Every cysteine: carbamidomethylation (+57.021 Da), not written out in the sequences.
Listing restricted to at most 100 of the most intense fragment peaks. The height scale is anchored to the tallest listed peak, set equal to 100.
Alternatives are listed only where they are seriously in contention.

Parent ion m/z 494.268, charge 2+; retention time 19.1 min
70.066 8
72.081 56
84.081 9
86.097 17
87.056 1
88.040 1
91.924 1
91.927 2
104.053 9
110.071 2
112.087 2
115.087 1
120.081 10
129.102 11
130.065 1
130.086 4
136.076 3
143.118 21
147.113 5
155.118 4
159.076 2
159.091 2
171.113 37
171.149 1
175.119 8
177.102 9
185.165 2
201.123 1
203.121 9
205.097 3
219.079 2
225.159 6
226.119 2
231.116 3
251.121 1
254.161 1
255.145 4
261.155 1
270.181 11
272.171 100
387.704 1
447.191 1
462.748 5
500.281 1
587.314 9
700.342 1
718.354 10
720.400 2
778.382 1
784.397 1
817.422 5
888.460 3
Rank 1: VAVMSIDPR
Confidence: high, 99%
Next best: -
Modified residues: none; Formula: C42H74N12O13S; Matched intensity: 78%; Bonds covered: 7 of 8; From protein: Transcription termination/antitermination protein NusA (nusA, B5Y929); Measured neutral mass: 986.521 Da; Order not fixed by the main ion series: I6-D7
Ion assignments: 70.066 = imm. P, 72.081 = imm. V, 86.097 = imm. L/I, 88.040 = imm. D, 104.053 = imm. M, 112.087 = imm. R-NH3, 143.118 = a2, 171.113 = b2, 175.119 = y1, 201.123 = internal SI, 203.121 = internal VM-CO, 219.079 = internal MS, 231.116 = internal VM, 254.161 = y2-H2O, 255.145 = y2-NH3, 270.181 = b3, 272.171 = y2, 447.191 = internal MSID, 500.281 = y4, 587.314 = y5, 700.342 = y6-H2O, 718.354 = y6, 817.422 = y7, 888.460 = y8

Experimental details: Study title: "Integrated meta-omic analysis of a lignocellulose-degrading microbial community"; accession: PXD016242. Experimental condition: organism: SEM1b microbial consortium (Ruminiclostridium thermocellum, Coprothermobacter proteolyticus, Methanothermobacter thermautotrophicus and others); material: cells from culture; medium: spruce cellulose medium; time: 13 h. Enzyme: trypsin. Instrument and fragmentation method: Q Exactive, HCD.